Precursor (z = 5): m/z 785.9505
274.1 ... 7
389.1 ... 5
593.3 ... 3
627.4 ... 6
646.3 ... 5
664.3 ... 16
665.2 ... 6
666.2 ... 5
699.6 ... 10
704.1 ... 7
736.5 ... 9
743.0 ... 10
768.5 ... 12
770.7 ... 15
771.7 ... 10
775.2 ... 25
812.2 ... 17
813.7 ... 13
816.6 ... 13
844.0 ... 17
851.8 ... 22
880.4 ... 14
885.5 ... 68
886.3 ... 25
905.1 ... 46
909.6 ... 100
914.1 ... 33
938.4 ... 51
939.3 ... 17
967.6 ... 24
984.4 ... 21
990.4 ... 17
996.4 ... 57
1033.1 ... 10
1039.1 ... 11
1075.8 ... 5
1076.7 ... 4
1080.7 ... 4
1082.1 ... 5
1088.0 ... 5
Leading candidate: SWDFGAFQSSSATDSSMEEIFQHLM[Oxidation]AYHQEASKR selected as M+1 85%
PTMs: oxidation on M25 | Calculated monoisotopic mass: 3923.7156 Da | Explained intensity: 49% | Precursor neutral mass: 3924.716 Da (M+1 peak)
Peaks accounted for:
| m/z | ion |
|---|---|
| 813.7 | y20+++ |
| 851.8 | y21+++ |
| 885.5 | y22+++ |
| 909.6 | y23+++ |
| 938.4 | y24+++ |
| 996.4 | y26+++ |
| 1039.1 | y27+++ |
| 1088.0 | y28+++ |
| 274.1 | b2 |
| 389.1 | b3 |
| 593.3 | b5 |
| 664.3 | b6 |
| 646.3 | b6-H2O |
| 665.2 | b6 13C |

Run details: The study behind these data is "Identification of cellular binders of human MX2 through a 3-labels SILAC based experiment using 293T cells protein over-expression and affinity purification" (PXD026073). The sample was taken from Homo sapiens. Recorded for this sample: strain: 293T; material: cell lysate; extract: streptavidin affinity purification. Protease used: trypsin. Run on LTQ Orbitrap Velos. Fragments were measured at unit resolution, so match them within 0.5 m/z.